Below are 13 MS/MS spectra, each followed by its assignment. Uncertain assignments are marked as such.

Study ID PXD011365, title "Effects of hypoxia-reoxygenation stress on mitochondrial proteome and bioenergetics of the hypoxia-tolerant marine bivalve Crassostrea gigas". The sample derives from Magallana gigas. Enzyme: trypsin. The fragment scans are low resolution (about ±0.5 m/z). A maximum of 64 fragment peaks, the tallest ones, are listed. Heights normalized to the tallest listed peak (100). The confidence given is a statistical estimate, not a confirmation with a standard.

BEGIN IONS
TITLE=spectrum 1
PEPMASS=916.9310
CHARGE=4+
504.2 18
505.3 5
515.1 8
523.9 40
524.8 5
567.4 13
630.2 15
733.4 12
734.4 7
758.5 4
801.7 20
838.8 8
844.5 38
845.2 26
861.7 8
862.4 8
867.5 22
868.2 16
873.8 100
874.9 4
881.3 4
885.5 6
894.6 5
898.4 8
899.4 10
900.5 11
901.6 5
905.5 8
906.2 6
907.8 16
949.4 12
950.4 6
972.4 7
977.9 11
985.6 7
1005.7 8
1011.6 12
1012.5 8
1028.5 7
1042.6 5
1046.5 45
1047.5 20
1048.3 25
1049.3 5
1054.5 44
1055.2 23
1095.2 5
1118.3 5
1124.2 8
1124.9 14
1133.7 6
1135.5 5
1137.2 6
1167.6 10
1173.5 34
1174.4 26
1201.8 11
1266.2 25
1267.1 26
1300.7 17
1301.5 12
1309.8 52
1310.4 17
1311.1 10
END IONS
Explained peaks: 504.2 is y4, 733.4 is y6 +TQ, 862.4 is y7 +E, 949.4 is y8 +S, 1046.5 is y9 +P, 523.9 is y9^2, 1133.7 is y10 +S, 567.4 is y10^2, 985.6 is b17^2, 1137.2 is b20^2 +SSE, 1201.8 is b21^2 +E, 1266.2 is b22^2 +E, 1309.8 is b23^2 +S, 873.8 is b23^3, 1011.6 is b27^3, 1054.5 is b28^3 +Q, 1173.5 is b31^3 +PLF, 1028.5 is y9-18, 1300.7 is b23-18^2, 844.5 is b22^3 or y7-18, 505.3 is y4 13C, 950.4 is y8 13C, 1047.5 is y9 13C
Leading candidate: TPELEGPPRQENQHQEVSSEEESPSETQPLFK as its M+1 isotope
Posterior probability: 85%
Runners-up: none
Molecular formula: C155H239N43O60
Taxon: Magallana gigas
Observed mass: 3663.695 Da (M+1 peak)
Order taken from the database: T1-V17, S18-E20, P29-F31

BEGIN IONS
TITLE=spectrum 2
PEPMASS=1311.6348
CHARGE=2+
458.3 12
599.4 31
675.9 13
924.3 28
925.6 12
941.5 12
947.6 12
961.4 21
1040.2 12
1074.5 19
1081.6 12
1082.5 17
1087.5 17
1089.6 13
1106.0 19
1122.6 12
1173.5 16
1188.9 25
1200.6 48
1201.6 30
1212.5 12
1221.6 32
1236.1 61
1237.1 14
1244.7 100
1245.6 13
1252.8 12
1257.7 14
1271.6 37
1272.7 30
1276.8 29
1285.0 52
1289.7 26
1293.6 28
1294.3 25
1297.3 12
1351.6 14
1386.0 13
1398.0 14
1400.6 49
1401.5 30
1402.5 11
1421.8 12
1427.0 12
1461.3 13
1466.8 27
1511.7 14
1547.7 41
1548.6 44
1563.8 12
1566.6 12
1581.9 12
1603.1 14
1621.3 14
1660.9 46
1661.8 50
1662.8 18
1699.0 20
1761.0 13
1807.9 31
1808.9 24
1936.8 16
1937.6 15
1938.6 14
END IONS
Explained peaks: 458.3 is y4, 961.4 is y8, 1074.5 is y9 +L, 1221.6 is y10 +F, 1421.8 is y12 +AE, 599.4 is b5, 924.3 is b8 +PID, 1087.5 is b9 +Y, 1200.6 is b10 +I, 1271.6 is b11 +A, 1400.6 is b12 +E, 1547.7 is b13 +F, 1660.9 is b14 +L, 1807.9 is b15 +F, 1082.5 is b18^2 +QNN, 1244.7 is b21^2 +PQV, 1201.6 is b10 13C, 1272.7 is b11 13C, 1401.5 is b12 13C, 1548.6 is b13 13C, 1661.8 is b14 13C, 1808.9 is b15 13C
Leading candidate: TRPEDPIDYIAEFLFQNNPQVD as its M+1 isotope
Posterior probability: 99%
Runners-up: none
Molecular formula: C118H173N29O39
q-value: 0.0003
Observed mass: 2621.255 Da (M+1 peak)
Order taken from the database: T1-D5, P6-D8, Q16-N18, P19-V21

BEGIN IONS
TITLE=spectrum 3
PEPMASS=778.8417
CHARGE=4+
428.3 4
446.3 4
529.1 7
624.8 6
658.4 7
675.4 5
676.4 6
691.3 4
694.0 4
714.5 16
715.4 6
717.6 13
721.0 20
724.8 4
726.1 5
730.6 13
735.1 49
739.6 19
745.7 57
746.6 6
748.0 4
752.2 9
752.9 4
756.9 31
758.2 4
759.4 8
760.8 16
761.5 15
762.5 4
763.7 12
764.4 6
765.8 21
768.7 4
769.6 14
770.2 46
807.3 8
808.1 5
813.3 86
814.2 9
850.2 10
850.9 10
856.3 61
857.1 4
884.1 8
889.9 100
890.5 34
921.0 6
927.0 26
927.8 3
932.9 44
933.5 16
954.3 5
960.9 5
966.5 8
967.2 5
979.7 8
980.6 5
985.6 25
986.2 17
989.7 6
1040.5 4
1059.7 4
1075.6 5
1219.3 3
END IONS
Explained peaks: 675.4 is y6, 624.8 is y11^2, 1075.6 is y20^2, 717.6 is y20^3, 889.9 is y25^3, 966.5 is y27^3 +TE, 985.6 is y28^3 +G, 446.3 is b5, 676.4 is b7 +TE, 813.3 is y23^3 or b24^3, 856.3 is y24^3 or b25^3, 932.9 is b19^2 or y26^3
Leading candidate: ASGTETEN(deam)GDATAGENKTENKTDDQQGQSK
Posterior probability: 45%
Runners-up: ASGTETENGDATAGEN(deam)KTENKTDDQQGQSK, probability 35%
Same sequence; the site is what is uncertain.
Observed mass: 3111.338 Da

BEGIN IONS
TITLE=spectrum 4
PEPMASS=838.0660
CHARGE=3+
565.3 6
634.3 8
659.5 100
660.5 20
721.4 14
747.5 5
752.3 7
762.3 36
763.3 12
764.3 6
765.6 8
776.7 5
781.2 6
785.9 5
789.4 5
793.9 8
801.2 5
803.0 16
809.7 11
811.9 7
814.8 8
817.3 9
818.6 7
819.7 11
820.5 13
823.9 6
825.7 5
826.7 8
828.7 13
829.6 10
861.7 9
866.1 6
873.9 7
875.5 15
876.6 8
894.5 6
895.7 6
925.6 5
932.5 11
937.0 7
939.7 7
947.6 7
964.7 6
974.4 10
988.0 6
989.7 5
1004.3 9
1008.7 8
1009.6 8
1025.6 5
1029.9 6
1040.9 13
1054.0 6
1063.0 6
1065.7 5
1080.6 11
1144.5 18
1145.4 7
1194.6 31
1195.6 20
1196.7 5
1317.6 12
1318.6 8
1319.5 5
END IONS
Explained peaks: 634.3 is y5, 762.3 is y7 +GA, 932.5 is y9 +GI, 1317.6 is y12 +PQC(cam), 659.5 is y12^2, 752.3 is y13^2 +W, 873.9 is y16^2 +EGG, 974.4 is y18^2 +TV, 565.3 is b5, 765.6 is b7 +TV, 894.5 is b8 +E, 1194.6 is b11 +GGW, 1004.3 is b19^2, 747.5 is b7-18, 875.5 is y8 or b16^2, 763.3 is y7 13C, 1195.6 is b11 13C, 1318.6 is y12 13C
Leading candidate: TNHLVTVEGGWPQC(cam)GIGAEVC(cam)AR as its M+1 isotope
Posterior probability: 85%
Runners-up: none
Molecular formula: C106H167N33O34S2
Observed mass: 2511.176 Da (M+1 peak)
Order taken from the database: T1-V5, T6-V7, P12-C14, G15-I16, G17-A18, V20-R23

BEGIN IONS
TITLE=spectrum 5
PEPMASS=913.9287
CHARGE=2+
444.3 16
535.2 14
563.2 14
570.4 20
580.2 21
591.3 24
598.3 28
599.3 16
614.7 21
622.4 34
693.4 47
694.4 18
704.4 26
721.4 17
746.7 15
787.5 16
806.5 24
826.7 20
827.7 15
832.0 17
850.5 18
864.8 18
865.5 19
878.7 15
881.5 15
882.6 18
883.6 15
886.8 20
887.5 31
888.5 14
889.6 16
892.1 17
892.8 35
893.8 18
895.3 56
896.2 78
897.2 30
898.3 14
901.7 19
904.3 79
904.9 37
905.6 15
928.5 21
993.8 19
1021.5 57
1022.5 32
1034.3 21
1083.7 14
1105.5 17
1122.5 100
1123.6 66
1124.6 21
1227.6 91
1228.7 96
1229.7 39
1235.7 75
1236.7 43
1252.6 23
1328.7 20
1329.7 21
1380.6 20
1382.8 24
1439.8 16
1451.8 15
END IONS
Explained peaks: 444.3 is y4, 721.4 is y6 +YN, 850.5 is y7 +E, 1123.6 is y9 +C(cam)L, 1252.6 is y10 +E, 1380.6 is y11 +Q, 1451.8 is y12 +A, 1105.5 is b9, 1382.8 is b11 +YN, 704.4 is y6-17, 904.3 is p-18^2, 1124.6 is y9 13C
Leading candidate: C(cam)TLAQEC(cam)LEYNSPLK as its M+1 isotope
Posterior probability: 99%
Runners-up: none
Molecular formula: C77H124N20O27S2
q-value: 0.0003
Observed mass: 1825.843 Da (M+1 peak)
Order taken from the database: C1-L3, C7-L8, Y10-N11, S12-K15

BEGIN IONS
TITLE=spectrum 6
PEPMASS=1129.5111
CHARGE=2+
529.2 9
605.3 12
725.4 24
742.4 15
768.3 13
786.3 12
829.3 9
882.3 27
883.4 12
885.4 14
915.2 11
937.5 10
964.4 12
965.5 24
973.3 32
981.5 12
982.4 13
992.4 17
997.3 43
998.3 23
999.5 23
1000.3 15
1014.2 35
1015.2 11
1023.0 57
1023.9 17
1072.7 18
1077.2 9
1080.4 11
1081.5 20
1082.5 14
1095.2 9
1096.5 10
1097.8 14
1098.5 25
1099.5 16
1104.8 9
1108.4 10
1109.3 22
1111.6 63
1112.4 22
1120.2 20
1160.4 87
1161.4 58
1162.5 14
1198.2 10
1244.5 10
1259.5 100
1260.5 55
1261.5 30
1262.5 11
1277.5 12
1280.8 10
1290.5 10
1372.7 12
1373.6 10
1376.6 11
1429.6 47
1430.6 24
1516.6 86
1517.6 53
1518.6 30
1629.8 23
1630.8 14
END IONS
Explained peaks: 605.3 is y5, 768.3 is y6 +Y, 882.3 is y7 +N, 997.3 is y8 +D, 1160.4 is y9 +Y, 1259.5 is y10 +V, 1372.7 is y11 +I, 1429.6 is y12 +G, 1516.6 is y13 +S, 1629.8 is y14 +I, 965.5 is y17^2 +GQD, 1023.0 is y18^2 +N(deam), 1072.7 is y19^2 +V, 742.4 is b7, 829.3 is b8 +S, 1098.5 is b11 +GIV, 1376.6 is b13 +YD, 981.5 is b10-18, 982.4 is b10-17, 1080.4 is b11-18, 1244.5 is b12-17, 883.4 is y7 13C, 998.3 is y8 13C, 1099.5 is b11 13C, 1161.4 is y9 13C, 1260.5 is y10 13C, 1373.6 is y11 13C, 1430.6 is y12 13C, 1517.6 is y13 13C, 1630.8 is y14 13C
Leading candidate: NVN(deam)GQDISGIVYDNYDDVEK
Posterior probability: 85%
Runners-up: NVNGQ(deam)DISGIVYDNYDDVEK, probability 10%
Same sequence; the site is what is uncertain.
Molecular formula: C96H144N24O39
Observed mass: 2257.008 Da
Order taken from the database: G4-D6, D16-K20

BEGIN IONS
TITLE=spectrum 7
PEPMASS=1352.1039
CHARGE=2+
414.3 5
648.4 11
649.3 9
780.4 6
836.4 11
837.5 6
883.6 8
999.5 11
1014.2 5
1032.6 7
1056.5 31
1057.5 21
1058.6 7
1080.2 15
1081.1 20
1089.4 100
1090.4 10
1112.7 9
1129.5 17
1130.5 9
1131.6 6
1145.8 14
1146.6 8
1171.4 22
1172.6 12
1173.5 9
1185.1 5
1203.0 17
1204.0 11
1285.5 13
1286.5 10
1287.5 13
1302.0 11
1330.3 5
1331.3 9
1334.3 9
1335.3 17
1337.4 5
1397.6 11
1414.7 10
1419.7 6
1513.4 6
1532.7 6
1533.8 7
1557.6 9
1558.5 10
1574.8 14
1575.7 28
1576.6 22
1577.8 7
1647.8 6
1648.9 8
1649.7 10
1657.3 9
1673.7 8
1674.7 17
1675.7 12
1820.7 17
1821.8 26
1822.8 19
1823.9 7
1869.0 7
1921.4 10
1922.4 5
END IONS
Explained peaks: 648.4 is y6, 836.4 is y8 +GM, 999.5 is y9 +Y, 1056.5 is y10 +G, 1171.4 is y11 +N(deam), 1285.5 is y12 +N, 1414.7 is y13 +E, 1574.8 is y14 +C(cam), 1673.7 is y15 +V, 1820.7 is y16 +F, 1089.4 is y19^2 +PC(cam)V, 1145.8 is y20^2 +L, 1203.0 is y21^2 +N, 414.3 is b3 +LWN, 883.6 is b7, 1129.5 is b9 +FV, 1532.7 is b12 +C(cam)EN, 1647.8 is b13 +N(deam), 1557.6 is y14-17, 1112.7 is b9-17, 1057.5 is y10 13C, 1130.5 is b9 13C, 1172.6 is y11 13C, 1286.5 is y12 13C, 1558.5 is y14-17 13C
Leading candidate: LWNLPC(cam)VFVC(cam)ENN(deam)GYGMGTSVER
Posterior probability: 95%
Runners-up: none
Molecular formula: C117H175N31O37S3
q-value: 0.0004
Observed mass: 2702.193 Da
Order taken from the database: L1-W2, P5-V7, G16-M17, G18-R23

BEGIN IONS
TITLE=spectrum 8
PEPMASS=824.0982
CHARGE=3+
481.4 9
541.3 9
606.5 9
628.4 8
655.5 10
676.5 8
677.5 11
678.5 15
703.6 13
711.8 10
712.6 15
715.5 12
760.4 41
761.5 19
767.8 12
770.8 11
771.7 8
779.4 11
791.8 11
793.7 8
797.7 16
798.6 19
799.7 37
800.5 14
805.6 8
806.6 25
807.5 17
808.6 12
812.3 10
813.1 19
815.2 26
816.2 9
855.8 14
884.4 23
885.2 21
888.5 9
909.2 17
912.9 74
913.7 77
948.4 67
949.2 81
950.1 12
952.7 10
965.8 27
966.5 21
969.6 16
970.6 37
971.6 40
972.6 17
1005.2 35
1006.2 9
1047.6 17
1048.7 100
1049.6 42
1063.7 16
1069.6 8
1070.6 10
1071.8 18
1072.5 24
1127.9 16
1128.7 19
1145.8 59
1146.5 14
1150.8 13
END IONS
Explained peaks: 779.4 is y7, 770.8 is y14^2, 799.7 is y15^2 +G, 884.4 is y17^2 +GI, 912.9 is y18^2 +G, 948.4 is y19^2 +A, 1005.2 is y20^2 +I, 1150.8 is y23^2 +GFS, 655.5 is b14^2, 711.8 is b15^2 +I, 628.4 is b7-18, 760.4 is b9 or b16^2, 1048.7 is y21^2 or y10
Leading candidate: GLGFSIAGGIGNQHIPGDN(deam)GIFVTK
Posterior probability: 75%
Runners-up: GLGFSIAGGIGN(deam)QHIPGDNGIFVTK, probability 10%; GLGFSIAGGIGNQ(deam)HIPGDNGIFVTK, probability 5%
Same sequence; the site is what is uncertain.
Observed mass: 2469.273 Da

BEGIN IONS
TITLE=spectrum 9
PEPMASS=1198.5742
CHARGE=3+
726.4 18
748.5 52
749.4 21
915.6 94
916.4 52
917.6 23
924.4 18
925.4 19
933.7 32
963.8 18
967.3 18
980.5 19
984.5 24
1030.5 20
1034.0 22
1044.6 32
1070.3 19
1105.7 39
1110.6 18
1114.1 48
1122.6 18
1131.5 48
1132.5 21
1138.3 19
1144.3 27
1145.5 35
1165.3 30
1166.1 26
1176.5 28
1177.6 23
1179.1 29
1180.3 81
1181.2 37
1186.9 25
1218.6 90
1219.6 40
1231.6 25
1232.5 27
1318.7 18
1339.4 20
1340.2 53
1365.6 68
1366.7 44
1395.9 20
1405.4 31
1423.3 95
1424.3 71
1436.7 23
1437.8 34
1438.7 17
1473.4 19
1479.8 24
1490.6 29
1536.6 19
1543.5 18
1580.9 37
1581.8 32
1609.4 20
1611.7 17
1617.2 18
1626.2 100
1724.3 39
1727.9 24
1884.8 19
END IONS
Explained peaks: 915.6 is y9, 1044.6 is y10 +E, 1131.5 is y11 +S, 1218.6 is y12 +S, 1365.6 is y13 +F, 1436.7 is y14 +A, 1580.9 is y16 +GS, 1727.9 is y17 +F, 1030.5 is y20^2 +FNA, 1138.3 is y22^2 +SQ, 1423.3 is y27^2, 1479.8 is y28^2 +L, 748.5 is b6, 1318.7 is b11, 1405.4 is b12 +S, 933.7 is b16^2, 1437.8 is b26^2, 1473.4 is b27^2 +A, 1626.2 is b30^2 +SAF, 1724.3 is b32^2 +PV, 924.4 is b16-18^2, 1179.1 is b21-18^2, 1105.7 is y31^3 or b20-18^2, 1231.6 is b10 or b22^2, 749.4 is b6 13C, 916.4 is y9 13C, 1132.5 is y11 13C, 1219.6 is y12 13C, 1366.7 is y13 13C, 1581.8 is y16 13C
Leading candidate: DYVEKLPEEQSSQFNAFGSAFSSEPVASAFPVK as its M+1 isotope
Posterior probability: 75%
Runners-up: DYVEKLPEEQSSQ(deam)FNAFGSAFSSEPVASAFPVK, probability 10%; DYVEKLPEEQSSQFN(deam)AFGSAFSSEPVASAFPVK, probability 10%
Either deamidation, or the instrument picked a heavier isotope.
Observed mass: 3592.701 Da (M+1 peak)

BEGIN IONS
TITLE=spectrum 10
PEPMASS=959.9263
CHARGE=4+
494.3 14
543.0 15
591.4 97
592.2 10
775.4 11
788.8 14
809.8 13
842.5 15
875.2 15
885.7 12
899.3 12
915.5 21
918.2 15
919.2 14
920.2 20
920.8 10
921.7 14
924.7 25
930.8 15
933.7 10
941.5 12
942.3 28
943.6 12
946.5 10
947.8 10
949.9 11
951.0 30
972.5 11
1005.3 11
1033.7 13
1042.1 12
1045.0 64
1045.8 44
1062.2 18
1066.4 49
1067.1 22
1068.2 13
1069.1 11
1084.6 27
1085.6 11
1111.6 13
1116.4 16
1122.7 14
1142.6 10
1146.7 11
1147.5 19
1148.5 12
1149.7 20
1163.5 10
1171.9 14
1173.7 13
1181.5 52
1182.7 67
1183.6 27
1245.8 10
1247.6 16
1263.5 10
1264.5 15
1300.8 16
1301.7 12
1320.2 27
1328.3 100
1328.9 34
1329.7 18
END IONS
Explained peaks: 1084.6 is y11, 1181.5 is y12 +P, 591.4 is y12^2, 885.7 is y17^2, 1182.7 is b21^2, 1328.3 is b23^2 +YQ, 775.4 is y8-18, 543.0 is y11^2 or b10^2, 1085.6 is y11 13C
Leading candidate: SSHESNQGEEYEMDTDINSPLYQPPPPVTSTGSNK as its M+1 isotope
Posterior probability: 60%
Runners-up: SSHESN(deam)QGEEYEMDTDINSPLYQPPPPVTSTGSNK, probability 15%; SSHESNQGEEYEMDTDIN(deam)SPLYQPPPPVTSTGSNK, probability 10%; SSHESNQGEEYEMDTDINSPLYQ(deam)PPPPVTSTGSNK, probability 5%
Either deamidation, or the instrument picked a heavier isotope.
Observed mass: 3835.676 Da (M+1 peak)

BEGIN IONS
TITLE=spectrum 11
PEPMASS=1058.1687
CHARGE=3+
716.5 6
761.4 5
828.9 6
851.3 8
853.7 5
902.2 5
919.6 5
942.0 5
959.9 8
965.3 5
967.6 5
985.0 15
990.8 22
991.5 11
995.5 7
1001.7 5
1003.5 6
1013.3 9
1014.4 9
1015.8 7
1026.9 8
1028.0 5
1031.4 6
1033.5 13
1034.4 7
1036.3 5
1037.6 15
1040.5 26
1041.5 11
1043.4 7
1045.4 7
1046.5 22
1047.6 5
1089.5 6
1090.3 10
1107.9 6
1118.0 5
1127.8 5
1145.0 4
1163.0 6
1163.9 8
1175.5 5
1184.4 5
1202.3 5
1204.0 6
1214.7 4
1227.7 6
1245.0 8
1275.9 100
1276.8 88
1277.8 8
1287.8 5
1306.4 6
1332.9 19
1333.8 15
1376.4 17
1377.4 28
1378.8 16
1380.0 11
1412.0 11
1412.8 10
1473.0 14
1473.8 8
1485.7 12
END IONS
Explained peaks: 1014.4 is y8, 959.9 is y16^2, 1033.5 is y17^2 +F, 1090.3 is y18^2 +I, 1275.9 is y21^2 +PQF, 851.3 is y21^3, 1376.4 is y23^2 +SN, 1412.0 is y24^2 +A, 1485.7 is y25^2 +F, 990.8 is y25^3, 1089.5 is b10-18
Leading candidate: TTFASNPQFIFDITESEDDPMFHLLQ(deam)K
Posterior probability: 50%
Runners-up: TTFASNPQ(deam)FIFDITESEDDPMFHLLQK, probability 15%; TTFASN(deam)PQFIFDITESEDDPMFHLLQK, probability 10%; TTFASNPQFIFDITESEDDPMFHLLQK as its M+1 isotope, probability 5%
Observed mass: 3171.484 Da

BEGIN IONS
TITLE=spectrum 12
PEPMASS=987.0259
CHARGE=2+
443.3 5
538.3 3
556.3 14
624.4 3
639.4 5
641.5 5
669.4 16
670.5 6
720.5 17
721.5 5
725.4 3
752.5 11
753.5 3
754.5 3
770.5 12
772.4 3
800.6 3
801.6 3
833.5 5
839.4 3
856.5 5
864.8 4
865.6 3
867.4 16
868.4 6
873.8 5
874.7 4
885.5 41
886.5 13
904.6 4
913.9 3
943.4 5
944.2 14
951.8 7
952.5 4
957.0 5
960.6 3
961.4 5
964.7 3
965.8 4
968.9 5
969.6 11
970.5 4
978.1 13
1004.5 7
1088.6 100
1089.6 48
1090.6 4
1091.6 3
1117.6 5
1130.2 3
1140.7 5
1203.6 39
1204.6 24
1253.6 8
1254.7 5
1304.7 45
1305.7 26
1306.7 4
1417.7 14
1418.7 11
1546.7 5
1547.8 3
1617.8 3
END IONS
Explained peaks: nothing assigned
Leading candidate: no peptide assigned
Observed mass: 1972.037 Da

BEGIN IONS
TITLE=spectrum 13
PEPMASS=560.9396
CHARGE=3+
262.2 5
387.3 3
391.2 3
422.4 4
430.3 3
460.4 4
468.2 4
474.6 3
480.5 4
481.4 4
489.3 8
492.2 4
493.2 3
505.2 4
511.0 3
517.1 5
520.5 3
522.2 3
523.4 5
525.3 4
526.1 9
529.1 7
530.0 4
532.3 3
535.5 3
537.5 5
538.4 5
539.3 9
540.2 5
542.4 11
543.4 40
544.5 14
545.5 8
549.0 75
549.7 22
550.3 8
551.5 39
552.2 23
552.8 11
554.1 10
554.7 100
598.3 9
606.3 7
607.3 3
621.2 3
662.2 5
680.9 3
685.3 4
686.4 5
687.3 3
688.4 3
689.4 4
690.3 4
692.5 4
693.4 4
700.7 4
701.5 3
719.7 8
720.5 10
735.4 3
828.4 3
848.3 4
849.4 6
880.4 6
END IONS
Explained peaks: 262.2 is y2 +SR, 391.2 is y3 +E, 492.2 is y4 +T, 606.3 is y5 +N, 735.4 is y6 +E, 849.4 is y7 +N, 489.3 is y8^2 +K, 598.3 is y10^2 +AF, 539.3 is b5-17, 554.7 is p-18^3, 607.3 is y5 13C
Leading candidate: QLDQAFKNENTESR as its M+1 isotope
Posterior probability: 99%
Runners-up: none
Molecular formula: C69H110N22O27
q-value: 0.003
Observed mass: 1679.797 Da (M+1 peak)
Order taken from the database: Q1-Q4, A5-F6, S13-R14